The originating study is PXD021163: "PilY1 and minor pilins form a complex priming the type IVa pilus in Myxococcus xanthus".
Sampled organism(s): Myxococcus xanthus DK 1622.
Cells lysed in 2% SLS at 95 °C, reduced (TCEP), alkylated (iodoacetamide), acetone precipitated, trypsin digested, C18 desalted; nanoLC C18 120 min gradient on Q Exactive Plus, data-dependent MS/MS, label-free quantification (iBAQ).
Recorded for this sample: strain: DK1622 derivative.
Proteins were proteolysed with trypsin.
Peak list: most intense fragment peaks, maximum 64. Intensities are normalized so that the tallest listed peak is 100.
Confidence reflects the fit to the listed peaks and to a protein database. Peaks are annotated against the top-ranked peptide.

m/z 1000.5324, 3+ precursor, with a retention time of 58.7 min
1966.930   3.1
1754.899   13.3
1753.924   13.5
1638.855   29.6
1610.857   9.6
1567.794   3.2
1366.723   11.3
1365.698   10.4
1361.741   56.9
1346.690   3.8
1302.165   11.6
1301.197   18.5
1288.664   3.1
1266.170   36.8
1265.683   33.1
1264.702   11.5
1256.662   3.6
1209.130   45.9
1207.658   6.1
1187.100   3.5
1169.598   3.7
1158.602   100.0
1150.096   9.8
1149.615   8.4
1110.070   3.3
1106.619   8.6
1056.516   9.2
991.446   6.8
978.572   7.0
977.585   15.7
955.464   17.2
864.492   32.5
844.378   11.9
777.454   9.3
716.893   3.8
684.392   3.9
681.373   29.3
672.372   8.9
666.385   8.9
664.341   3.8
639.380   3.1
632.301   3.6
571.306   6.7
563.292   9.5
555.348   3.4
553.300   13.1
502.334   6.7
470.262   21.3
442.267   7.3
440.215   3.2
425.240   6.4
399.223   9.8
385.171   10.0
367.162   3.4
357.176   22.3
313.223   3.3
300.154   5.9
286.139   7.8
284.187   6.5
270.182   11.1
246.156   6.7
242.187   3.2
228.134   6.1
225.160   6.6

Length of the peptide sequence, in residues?
Its length is 28 residues.

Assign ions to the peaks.
ion	m/z
y4	502.334
y6 +FQ	777.454
y7 +S	864.492
y8 +I	977.585
y9 +E	1106.619
y10 +T	1207.658
y11 +G	1264.702
y12 +P	1361.741
y12++	681.373
y13++ +A	716.893
y16 +GTY	1753.924
y20++	1110.070
y21++ +P	1158.602
y22++ +T	1209.130
y23++ +L	1265.683
y24++ +A	1301.197
y25++ +E	1365.698
b3 +IGV	270.182
b4 +E	399.223
b5 +A	470.262
b7 +LT	684.392
b15	1567.794
b16 +A	1638.855
y12-H2O++	672.372
y21-H2O++	1149.615
y21-NH3++	1150.096
y23-H2O++	1256.662
b7-H2O	666.385
a3	242.187
a5	442.267
a16	1610.857
internal GVE	286.139
internal VEA	300.154
internal GVEA	357.176
internal PGTE	385.171
internal PPRPD	563.292

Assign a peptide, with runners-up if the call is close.
IGVEALTPPRPDGTYAPGTEISFQLTLR
Posterior probability: 0.99

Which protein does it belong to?
Uncharacterized protein (MXAN_0735, Q1DEC2), residues 304 to 331.

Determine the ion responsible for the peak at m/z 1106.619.
The identity of the m/z 1106.619 peak is y9: the last 9 residues (EISFQLTLR), charge 1+.